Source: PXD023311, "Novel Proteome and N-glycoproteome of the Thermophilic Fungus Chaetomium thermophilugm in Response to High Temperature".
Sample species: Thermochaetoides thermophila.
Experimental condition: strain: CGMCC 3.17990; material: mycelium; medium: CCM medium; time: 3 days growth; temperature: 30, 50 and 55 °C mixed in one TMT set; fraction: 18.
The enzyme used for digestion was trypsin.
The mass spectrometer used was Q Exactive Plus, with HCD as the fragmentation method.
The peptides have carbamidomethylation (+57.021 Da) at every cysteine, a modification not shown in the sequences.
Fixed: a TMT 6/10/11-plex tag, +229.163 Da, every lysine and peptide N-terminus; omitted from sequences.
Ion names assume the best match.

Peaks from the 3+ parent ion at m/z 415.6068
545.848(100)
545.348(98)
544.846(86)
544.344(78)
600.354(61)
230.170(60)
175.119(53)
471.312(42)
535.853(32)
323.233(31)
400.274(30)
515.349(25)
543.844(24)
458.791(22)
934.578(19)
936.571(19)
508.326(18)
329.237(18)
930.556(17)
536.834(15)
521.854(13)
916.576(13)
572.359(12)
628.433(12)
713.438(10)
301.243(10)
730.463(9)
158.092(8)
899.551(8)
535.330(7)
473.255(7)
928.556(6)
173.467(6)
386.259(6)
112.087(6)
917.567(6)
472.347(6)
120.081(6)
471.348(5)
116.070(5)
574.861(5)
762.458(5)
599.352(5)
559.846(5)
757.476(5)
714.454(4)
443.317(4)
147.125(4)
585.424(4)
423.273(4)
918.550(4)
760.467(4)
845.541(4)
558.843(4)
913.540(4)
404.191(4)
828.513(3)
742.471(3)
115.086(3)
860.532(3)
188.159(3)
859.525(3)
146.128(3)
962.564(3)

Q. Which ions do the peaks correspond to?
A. 175.12 = y1 +R, 323.23 = y3++ +LK, 845.54 = y5 +AE, 423.27 = y5++, 916.58 = y6 +A, 458.79 = y6++, 329.24 = b1 +V, 400.27 = b2 +A, 471.31 = b3 +A, 600.35 = b4 +E, 713.44 = b5 +L, 535.85 = b6++ +K, 158.09 = y1-NH3, 515.35 = y2-NH3, 628.43 = y3-NH3, 757.48 = y4-NH3, 828.51 = y5-NH3, 899.55 = y6-NH3, 301.24 = a1, 443.32 = a3, 572.36 = a4, 112.09 = R-NH3 immonium, 230.17 = whole tag

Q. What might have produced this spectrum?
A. VAAELKR
Match probability: 99%
Other contenders: none found

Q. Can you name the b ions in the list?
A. b1, b2, b3, b4, b5 and b6.